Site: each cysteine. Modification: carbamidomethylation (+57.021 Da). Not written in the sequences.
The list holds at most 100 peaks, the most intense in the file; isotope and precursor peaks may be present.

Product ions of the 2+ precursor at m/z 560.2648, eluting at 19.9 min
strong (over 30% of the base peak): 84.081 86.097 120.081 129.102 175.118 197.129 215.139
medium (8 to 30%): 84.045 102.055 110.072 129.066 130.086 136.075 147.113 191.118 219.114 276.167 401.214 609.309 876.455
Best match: FAEYAHPER
Probability correct: 95%
Close rivals: nothing close
Mods: none; Formula: C51H70N14O15; Monoisotopic mass: 1118.5145 Da; Precursor mass error: +0.5 ppm; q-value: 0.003; Neutral mass: 1118.515 Da; Order taken from the database: F1-A2, E3-Y4, A5-H6, P7-E8
Fragment annotation: 120.081 -> immonium F, 175.118 -> y1+, 110.072 -> immonium H, 191.118 -> a2+, 219.114 -> b2+, 102.055 -> immonium E, 136.075 -> immonium Y, 401.214 -> y3+, 84.045 -> immonium E-H2O, 609.309 -> y5+

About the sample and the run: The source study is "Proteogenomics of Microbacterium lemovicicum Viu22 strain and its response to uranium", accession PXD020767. The sample originates from Microbacterium sp. LEw-1055. Experimental condition: strain: Viu22. Cleaved with trypsin. These spectra were measured on Q Exactive HF.